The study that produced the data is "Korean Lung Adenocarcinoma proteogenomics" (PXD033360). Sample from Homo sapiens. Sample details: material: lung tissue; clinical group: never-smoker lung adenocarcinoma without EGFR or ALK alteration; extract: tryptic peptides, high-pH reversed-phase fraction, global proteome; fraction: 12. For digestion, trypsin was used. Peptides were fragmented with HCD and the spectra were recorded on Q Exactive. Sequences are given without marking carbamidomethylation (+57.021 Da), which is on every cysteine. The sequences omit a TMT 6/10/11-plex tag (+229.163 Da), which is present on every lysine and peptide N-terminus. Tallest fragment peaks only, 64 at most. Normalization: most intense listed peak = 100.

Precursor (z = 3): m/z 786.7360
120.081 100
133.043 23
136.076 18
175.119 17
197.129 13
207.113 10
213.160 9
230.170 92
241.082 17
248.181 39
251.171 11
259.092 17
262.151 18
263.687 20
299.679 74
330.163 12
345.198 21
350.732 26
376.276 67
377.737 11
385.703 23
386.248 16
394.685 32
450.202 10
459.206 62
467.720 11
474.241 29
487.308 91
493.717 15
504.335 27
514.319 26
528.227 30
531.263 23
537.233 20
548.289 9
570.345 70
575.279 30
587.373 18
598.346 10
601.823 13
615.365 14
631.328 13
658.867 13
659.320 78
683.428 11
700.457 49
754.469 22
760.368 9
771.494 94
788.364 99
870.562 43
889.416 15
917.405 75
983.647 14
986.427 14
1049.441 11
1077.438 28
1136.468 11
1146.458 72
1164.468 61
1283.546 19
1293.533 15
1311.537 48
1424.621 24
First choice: DEGQEECSFLVALM[Oxidation]QK
Confidence in the match: highly likely, 90%
Calculated monoisotopic mass: 2357.1649 Da
Error: +9.0 ppm
Matched intensity: 65%
Bond coverage: 12 of 15
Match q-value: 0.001
From protein: Calpain-9 (CAPN9, O14815)
Position in protein: 388-403
Organism: Homo sapiens
Fragment annotation: y1 +K 376.276; y2 +Q 504.335; b1 +D 345.198; b2 +E 474.241; b3 +G 531.263; b4 +Q 659.320; b5 +E 788.364; b6 +E 917.405; b7 +C 1077.438; b8 +S 1164.468; b9 +F 1311.537; b10 +L 1424.621; y2-NH3 487.308; y3-CH4SO 587.373; y4-CH4SO 700.457; y5-CH4SO 771.494; y6-CH4SO 870.562; y7-CH4SO 983.647; b8-H2O 1146.458; b9-H2O 1293.533; a4 631.328; a5 760.368; a6 889.416; a7 1049.441; a8 1136.468; a9 1283.546; LV internal 213.160; EE-H2O internal 241.082; EE internal 259.092; immonium F 120.081; immonium C(cam) 133.043; tag ion 230.170